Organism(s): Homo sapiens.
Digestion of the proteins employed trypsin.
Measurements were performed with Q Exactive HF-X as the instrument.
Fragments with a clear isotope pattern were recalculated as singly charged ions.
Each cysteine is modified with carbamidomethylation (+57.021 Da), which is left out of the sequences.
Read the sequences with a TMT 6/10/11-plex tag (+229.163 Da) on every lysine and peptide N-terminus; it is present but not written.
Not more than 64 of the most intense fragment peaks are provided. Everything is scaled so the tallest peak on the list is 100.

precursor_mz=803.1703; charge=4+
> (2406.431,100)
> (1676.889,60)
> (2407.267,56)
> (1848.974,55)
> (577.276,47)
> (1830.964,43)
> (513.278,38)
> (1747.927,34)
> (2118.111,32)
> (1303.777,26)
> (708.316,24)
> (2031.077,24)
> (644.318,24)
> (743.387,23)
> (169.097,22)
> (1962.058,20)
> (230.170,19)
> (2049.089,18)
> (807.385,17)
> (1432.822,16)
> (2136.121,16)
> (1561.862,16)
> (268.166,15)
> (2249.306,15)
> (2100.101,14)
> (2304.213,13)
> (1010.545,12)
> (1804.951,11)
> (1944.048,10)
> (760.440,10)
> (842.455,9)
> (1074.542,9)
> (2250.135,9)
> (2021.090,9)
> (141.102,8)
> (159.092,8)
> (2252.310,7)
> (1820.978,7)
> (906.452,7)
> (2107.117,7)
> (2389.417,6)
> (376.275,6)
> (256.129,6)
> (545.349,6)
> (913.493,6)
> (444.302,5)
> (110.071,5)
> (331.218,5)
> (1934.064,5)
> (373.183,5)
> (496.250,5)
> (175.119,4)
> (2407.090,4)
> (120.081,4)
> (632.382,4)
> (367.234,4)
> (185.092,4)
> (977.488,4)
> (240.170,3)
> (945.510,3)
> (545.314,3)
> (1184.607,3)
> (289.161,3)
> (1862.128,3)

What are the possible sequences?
{"TITSQWKEEDATLSSPAVVMPTM[+15.9949]GR": "firm"}

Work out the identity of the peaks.
* 1676.889 = b10
* 1848.974 = b12
* 577.276 = y5
* 1830.964 = b12-H2O
* 513.278 = y5-CH4SO
* 1747.927 = b11
* 2118.111 = b15-H2O
* 1303.777 = b7
* 708.316 = y6
* 2031.077 = b14-H2O
* 644.318 = y6-CH4SO
* 743.387 = y7-CH4SO
* 169.097 = PA internal
* 1962.058 = b13
* 230.170 = cleaved tag
* 2049.089 = b14
* 807.385 = y7
* 1432.822 = b8
* 2136.121 = b15
* 1561.862 = b9
* 268.166 = PAV internal
* 2304.213 = b17
* 1010.545 = y10-CH4SO
* 1944.048 = b13-H2O
* 760.440 = b5
* 842.455 = y8-CH4SO
* 1074.542 = y10
* 2021.090 = a14
* 141.102 = PA-CO internal
* 159.092 = imm W
* 1820.978 = a12
* 906.452 = y8
* 256.129 = SPA internal
* 545.349 = b3
* 913.493 = y9-CH4SO
* 444.302 = b2
* 331.218 = b1
* 1934.064 = a13
* 175.119 = y1
* 632.382 = b4
* 367.234 = PAVV internal
* 185.092 = SP internal
* 977.488 = y9
* 1184.607 = y12-CH4SO

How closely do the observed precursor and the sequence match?
By calculation the m/z is 803.1701, which means an error of +0.2 ppm.